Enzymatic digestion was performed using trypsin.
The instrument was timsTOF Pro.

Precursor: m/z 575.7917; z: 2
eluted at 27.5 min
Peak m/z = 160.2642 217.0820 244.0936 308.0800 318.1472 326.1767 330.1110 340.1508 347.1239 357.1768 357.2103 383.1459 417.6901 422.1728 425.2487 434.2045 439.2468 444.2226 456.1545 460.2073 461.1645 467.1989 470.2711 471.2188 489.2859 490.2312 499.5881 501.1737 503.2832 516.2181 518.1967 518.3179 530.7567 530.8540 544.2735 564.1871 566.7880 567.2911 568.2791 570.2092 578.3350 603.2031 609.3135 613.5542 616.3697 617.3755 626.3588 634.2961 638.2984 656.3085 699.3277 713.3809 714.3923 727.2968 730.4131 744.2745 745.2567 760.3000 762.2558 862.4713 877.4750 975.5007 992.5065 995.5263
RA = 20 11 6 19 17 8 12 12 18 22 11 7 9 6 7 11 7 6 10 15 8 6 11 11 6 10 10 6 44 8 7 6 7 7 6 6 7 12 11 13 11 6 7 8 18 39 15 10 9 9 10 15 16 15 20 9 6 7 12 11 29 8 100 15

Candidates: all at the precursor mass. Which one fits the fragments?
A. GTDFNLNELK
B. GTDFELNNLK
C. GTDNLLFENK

A

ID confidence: very high
Ions assigned: 357.1768: int. LNE; 439.2468: y7^2; 471.2188: int. NLNE; 490.2312: int. DFNL; 503.2832: y4; 518.1967: b5-NH3; 566.7880: prec-H2O^2; 616.3697: y5; 713.3809: y6-NH3; 730.4131: y6; 877.4750: y7; 992.5065: y8